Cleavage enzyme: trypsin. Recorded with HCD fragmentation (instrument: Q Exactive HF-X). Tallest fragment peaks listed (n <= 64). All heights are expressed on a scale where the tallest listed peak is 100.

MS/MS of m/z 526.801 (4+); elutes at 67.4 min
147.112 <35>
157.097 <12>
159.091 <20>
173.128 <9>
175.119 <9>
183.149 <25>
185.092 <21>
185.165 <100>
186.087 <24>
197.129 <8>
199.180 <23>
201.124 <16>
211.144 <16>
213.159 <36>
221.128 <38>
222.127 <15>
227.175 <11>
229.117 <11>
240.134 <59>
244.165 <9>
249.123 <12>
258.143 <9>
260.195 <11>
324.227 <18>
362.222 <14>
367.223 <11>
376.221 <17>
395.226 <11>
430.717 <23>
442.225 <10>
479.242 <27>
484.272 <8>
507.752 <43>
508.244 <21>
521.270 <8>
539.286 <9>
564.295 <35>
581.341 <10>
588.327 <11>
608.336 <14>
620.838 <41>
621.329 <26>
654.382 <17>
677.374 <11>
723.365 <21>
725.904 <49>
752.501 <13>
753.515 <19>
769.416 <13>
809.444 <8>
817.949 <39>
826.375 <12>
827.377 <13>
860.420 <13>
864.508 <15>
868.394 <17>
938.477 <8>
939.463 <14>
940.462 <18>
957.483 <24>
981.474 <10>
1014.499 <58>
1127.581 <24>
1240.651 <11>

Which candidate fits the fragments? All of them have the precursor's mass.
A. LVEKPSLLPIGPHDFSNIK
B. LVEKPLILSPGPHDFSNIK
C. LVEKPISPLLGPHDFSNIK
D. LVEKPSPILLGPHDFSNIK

D
Totals of matched b and y ions: 19 for A, 14 for B, 19 for C and 24 for D.

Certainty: 99%
Ions assigned: 147.112 (y1); 260.195 (y2); 608.336 (y5); 723.365 (y6); 860.420 (y7); 430.717 (y7^2); 957.483 (y8); 479.242 (y8^2); 1014.499 (y9); 507.752 (y9^2); 1127.581 (y10); 564.295 (y10^2); 1240.651 (y11); 620.838 (y11^2); 677.374 (y12^2); 725.904 (y13^2); 484.272 (y13^3); 769.416 (y14^2); 817.949 (y15^2); 588.327 (y16^3); 213.159 (b2); 654.382 (b6); 376.221 (b7^2); 864.508 (b8); 939.463 (y8-H2O); 940.462 (y8-NH3); 809.444 (y15-NH3^2); 185.165 (a2); 157.097 (internal PS-CO); 183.149 (internal PI-CO); 185.092 (internal PS); 199.180 (internal IL-CO); 201.124 (internal VE-CO); 211.144 (internal PI); 227.175 (internal IL); 229.117 (internal VE); 240.134 (internal EK-H2O); 258.143 (internal EK); 324.227 (internal PIL); 395.226 (internal PSPI); 442.225 (internal EKPS)